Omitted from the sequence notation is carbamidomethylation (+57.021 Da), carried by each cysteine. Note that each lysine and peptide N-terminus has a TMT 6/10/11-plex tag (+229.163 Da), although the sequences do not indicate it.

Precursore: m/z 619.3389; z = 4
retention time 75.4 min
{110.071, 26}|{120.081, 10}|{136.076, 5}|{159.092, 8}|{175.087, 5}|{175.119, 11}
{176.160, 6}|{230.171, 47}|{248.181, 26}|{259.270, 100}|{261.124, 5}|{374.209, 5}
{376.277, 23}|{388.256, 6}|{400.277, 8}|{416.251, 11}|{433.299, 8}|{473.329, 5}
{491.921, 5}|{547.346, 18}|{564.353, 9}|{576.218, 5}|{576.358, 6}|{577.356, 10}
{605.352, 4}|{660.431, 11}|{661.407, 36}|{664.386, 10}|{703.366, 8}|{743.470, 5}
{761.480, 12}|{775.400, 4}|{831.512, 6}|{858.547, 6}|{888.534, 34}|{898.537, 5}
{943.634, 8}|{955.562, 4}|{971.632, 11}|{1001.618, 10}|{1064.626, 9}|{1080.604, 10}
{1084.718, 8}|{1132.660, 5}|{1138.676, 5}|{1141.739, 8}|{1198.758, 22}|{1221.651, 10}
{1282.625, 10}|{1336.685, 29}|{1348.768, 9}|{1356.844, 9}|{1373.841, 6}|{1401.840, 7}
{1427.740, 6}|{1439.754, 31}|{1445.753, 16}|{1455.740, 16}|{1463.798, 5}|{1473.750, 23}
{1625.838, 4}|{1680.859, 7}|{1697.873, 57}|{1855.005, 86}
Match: GLFITHGHEDHIGGIPYLLR (0.90)
Modifications: only the fixed ones | Share of listed intensity explained: 38% | Bond coverage: 13 of 19 | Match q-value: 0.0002 | Protein: Ribonuclease J1 (rnjA, Q45493) | Residues: 69-88
Interpreted peaks: 110.071 [imm. H] | 120.081 [imm. F] | 136.076 [imm. Y] | 175.119 [y1] | 230.171 [intact tag] | 374.209 [internal-IPY] | 400.277 [b2] | 491.921 [b11³⁺] | 547.346 [b3] | 564.353 [y4] | 660.431 [b4] | 661.407 [y5] | 743.470 [b5-H2O] | 761.480 [b5] | 831.512 [y7] | 888.534 [y8] | 898.537 [b6] | 955.562 [b7] | 1001.618 [y9] | 1138.676 [y10] | 1336.685 [b10] | 1445.753 [a11] | 1455.740 [b11-H2O] | 1473.750 [b11] | 1625.838 [b13-H2O]

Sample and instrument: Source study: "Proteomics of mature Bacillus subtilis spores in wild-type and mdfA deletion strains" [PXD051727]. The material is from Bacillus subtilis PY79. The peptides result from digestion with trypsin. Instrument = Orbitrap Fusion.